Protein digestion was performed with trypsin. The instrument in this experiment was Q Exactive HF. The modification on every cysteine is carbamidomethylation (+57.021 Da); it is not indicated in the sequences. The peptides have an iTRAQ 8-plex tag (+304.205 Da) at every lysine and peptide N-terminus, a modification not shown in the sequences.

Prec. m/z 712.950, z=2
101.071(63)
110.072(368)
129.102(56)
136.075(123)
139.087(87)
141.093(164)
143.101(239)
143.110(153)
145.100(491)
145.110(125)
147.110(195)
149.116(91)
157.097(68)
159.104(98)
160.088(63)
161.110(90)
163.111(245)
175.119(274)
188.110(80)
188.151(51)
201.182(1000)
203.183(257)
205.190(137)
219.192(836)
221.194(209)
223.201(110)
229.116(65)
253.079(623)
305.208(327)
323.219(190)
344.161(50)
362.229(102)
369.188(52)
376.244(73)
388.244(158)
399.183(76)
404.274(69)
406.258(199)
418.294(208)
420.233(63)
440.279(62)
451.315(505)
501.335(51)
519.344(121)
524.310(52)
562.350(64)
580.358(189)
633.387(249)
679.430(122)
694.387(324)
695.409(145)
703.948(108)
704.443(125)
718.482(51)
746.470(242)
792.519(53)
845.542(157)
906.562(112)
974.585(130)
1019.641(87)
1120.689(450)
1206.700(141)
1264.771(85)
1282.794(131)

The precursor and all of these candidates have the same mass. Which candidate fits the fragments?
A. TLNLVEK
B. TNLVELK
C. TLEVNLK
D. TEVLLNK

Candidate A: TLNLVEK. b and y ions that find a matching peak: 12 for A, 6 for B, 6 for C and 4 for D.

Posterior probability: 0.99
Ions assigned: 451.315 y1, 580.358 y2, 679.430 y3, 792.519 y4, 906.562 y5, 1019.641 y6, 406.258 b1, 519.344 b2, 633.387 b3, 746.470 b4, 845.542 b5, 974.585 b6, 562.350 y2-H2O, 388.244 y4-NH3²⁺, 501.335 b2-H2O, 703.948 prec-H2O²⁺, 704.443 prec-NH3²⁺